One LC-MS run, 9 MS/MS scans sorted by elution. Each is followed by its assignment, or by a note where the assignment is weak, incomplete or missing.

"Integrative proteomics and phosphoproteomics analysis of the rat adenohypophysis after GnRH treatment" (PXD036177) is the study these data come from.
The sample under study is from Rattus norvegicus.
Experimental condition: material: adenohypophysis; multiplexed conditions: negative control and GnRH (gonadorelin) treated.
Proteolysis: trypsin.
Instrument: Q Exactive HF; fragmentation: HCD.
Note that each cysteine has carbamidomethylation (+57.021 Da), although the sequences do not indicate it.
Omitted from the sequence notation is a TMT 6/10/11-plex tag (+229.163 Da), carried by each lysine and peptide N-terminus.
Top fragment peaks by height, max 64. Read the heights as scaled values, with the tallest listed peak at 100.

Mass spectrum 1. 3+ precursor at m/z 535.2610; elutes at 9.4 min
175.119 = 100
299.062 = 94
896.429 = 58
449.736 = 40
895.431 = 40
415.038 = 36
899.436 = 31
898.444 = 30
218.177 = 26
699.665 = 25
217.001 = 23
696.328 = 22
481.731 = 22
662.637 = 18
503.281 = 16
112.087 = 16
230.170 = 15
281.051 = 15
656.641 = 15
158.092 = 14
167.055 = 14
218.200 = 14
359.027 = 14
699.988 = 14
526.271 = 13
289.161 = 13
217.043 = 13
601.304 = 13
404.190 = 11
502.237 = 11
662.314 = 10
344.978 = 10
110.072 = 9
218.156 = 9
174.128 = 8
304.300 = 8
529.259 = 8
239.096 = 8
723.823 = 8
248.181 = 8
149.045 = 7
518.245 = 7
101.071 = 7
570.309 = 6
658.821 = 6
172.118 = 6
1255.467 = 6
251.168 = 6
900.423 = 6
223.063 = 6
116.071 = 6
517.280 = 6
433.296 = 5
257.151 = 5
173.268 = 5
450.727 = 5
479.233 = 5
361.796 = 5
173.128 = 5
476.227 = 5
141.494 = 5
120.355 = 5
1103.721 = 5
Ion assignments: -
Best hit: unknown

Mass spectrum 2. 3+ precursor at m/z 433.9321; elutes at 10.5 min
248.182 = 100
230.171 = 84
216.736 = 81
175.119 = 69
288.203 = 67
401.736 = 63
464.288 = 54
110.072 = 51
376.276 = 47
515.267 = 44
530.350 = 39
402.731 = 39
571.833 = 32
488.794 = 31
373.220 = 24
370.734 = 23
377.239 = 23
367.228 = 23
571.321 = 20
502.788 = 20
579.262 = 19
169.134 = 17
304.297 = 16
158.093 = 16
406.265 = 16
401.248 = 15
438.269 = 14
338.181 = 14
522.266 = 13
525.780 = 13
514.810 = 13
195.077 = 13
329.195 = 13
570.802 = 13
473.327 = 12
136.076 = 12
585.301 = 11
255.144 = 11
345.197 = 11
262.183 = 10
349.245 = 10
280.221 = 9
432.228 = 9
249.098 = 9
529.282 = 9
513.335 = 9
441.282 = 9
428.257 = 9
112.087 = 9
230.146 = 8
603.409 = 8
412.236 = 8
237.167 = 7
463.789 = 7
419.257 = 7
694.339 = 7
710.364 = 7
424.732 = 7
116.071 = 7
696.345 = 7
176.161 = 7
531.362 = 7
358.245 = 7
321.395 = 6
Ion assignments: y1 = 175.119; y3 = 373.220; y5 = 585.301; b2^2 = 358.245; b4^2 = 464.288; b5^2 = 514.810; y1-NH3 = 158.093; y2-NH3 = 255.144; b2-H2O^2 = 349.245; precursor-NH3^3 = 428.257; Imm-R-NH3 = 112.087; tag ion = 230.171
Best hit: KQPDTPR
Probability: 0.30
Lower-ranked matches: none

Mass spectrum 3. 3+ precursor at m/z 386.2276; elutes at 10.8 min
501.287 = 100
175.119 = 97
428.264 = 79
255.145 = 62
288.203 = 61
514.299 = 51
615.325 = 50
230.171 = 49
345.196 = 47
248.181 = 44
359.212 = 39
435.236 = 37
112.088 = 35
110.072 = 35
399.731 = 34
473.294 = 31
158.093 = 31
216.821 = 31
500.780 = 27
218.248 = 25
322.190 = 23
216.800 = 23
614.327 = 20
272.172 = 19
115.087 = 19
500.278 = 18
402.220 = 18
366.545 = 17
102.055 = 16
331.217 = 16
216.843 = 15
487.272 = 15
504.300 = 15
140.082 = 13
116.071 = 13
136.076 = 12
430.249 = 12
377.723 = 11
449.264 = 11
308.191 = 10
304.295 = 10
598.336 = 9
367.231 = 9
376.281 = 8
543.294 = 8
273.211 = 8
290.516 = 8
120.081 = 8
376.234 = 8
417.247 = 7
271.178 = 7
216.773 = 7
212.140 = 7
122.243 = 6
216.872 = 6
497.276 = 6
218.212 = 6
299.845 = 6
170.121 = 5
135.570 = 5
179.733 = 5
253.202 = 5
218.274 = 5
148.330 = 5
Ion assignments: y1 = 175.119; y2 = 288.203; y3 = 417.247; y4 = 514.299; y6^2 = 399.731; b1 = 359.212; b2 = 487.272; b3^2 = 322.190; b5^2 = 435.236; y1-NH3 = 158.093; y2-NH3 = 271.178; y4-NH3 = 497.276; a1 = 331.217; Imm-E = 102.055; Imm-R-NH3 = 112.088; tag ion = 230.171
Best hit: EQRPELR
Probability: 0.90
Lower-ranked matches: none

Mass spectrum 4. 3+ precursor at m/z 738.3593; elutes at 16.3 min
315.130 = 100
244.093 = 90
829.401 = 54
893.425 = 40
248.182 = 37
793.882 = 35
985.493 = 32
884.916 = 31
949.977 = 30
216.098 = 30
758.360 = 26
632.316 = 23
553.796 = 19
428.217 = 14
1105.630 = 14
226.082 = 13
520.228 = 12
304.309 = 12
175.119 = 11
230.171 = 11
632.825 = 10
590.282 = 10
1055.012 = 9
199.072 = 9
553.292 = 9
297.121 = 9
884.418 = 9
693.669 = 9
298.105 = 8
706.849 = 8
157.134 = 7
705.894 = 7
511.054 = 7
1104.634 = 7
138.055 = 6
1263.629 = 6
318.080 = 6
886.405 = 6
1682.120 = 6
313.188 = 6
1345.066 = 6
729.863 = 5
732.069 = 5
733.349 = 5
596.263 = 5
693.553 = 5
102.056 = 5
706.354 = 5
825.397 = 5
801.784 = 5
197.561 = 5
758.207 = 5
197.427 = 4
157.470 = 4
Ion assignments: -
Best hit: not identified

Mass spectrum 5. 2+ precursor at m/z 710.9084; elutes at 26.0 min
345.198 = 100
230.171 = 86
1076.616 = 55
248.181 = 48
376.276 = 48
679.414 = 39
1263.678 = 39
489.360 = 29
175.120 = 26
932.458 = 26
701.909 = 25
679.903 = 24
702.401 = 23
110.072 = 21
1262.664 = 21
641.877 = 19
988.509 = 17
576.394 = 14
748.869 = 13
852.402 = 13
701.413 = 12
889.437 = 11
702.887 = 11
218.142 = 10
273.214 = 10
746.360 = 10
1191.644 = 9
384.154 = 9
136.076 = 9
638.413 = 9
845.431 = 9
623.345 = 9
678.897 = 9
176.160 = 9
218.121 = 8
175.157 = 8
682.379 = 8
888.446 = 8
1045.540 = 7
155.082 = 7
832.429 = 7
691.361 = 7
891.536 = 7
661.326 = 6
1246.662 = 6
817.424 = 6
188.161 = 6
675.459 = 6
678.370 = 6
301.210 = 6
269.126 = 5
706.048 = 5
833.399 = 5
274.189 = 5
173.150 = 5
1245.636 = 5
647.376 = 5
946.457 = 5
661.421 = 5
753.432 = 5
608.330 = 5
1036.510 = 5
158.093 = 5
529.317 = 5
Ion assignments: y1 = 376.276; y2 = 489.360; y8 = 1076.616; b1 = 345.198; b6 = 817.424; b7 = 932.458; b8 = 1045.540; precursor-H2O^2 = 701.909; precursor-NH3^2 = 702.401; tag ion = 230.171
Best hit: DSTQVGDLK
Probability: 0.80
Lower-ranked matches: none

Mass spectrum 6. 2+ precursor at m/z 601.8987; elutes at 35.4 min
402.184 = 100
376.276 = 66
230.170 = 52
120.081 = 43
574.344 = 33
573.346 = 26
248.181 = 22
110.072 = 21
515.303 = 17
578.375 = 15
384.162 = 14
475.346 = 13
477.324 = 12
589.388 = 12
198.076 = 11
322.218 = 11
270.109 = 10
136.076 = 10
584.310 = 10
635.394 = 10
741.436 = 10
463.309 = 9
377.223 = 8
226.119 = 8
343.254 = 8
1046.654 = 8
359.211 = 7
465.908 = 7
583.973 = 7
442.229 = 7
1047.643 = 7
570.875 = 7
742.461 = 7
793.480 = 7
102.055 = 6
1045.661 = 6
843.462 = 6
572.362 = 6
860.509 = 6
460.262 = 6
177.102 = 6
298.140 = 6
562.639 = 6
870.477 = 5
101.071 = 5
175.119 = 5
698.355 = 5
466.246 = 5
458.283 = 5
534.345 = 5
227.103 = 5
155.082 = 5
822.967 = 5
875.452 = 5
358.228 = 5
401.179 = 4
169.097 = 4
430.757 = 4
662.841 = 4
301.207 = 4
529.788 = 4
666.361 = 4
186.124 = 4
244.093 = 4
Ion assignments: -
Best hit: unidentified

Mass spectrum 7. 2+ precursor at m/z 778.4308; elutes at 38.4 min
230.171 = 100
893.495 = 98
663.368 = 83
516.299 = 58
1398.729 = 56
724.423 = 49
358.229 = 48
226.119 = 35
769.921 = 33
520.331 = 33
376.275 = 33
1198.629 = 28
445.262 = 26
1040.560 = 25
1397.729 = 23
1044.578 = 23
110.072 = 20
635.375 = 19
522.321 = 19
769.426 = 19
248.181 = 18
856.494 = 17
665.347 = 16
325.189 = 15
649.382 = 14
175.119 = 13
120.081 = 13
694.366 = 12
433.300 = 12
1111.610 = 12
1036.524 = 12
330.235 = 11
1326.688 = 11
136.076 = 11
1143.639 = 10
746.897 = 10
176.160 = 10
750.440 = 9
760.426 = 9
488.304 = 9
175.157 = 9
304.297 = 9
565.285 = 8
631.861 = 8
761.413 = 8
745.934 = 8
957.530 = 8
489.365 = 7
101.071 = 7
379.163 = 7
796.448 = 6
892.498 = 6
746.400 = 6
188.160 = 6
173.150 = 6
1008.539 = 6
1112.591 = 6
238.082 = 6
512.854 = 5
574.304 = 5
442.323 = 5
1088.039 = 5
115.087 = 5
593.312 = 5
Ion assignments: -
Best hit: no reliable match

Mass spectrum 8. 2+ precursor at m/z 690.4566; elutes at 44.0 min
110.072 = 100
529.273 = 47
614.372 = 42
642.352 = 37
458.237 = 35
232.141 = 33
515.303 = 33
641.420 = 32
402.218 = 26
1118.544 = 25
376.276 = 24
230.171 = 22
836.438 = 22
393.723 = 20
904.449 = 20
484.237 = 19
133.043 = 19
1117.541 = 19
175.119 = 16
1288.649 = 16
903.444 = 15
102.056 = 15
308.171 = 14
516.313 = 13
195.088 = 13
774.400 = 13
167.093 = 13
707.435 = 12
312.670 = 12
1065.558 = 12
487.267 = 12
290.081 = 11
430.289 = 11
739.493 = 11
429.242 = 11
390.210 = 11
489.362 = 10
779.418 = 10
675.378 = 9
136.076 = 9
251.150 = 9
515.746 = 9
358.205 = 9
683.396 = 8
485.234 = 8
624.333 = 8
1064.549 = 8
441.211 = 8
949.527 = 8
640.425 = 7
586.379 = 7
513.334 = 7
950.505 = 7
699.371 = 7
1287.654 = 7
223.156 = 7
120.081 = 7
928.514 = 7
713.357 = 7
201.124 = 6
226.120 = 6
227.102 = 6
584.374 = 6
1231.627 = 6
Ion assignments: y1 = 376.276; y4 = 641.420; b2 = 430.289; b4 = 640.425; b5 = 739.493; tag ion = 230.171
Best hit: SLPLVPPAK
Probability: 0.45
Lower-ranked matches: none
Likely interfering peptide: GDLVCEVDLGHLAPEGR, charge 3, m/z 689.36; its peaks: y1 = 175.119; y2 = 232.141; b2 = 402.218; y4 = 458.237; b3 = 515.303; y5 = 529.273; b4 = 614.372; b5 = 774.400; y7 = 779.418; y8 = 836.438; b6 = 903.444; y9 = 949.527; y10 = 1064.549; b8 = 1117.541; b10 = 1287.654

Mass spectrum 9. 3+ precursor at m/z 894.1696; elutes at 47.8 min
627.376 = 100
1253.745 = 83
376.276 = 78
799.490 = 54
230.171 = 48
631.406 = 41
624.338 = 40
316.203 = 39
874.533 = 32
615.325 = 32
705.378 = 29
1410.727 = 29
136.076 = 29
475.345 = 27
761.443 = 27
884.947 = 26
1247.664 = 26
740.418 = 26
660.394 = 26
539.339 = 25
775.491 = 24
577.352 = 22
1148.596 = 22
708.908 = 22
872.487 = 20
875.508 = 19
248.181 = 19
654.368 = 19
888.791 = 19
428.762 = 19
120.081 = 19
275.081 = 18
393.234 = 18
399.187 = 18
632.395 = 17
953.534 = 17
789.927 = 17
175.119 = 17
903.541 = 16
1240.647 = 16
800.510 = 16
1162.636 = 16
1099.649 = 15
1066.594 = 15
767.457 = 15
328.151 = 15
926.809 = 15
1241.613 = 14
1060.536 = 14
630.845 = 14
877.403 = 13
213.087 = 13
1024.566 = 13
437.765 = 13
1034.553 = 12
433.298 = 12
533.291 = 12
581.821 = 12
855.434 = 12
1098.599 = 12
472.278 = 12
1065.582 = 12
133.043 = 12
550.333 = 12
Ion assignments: -
Best hit: no peptide assigned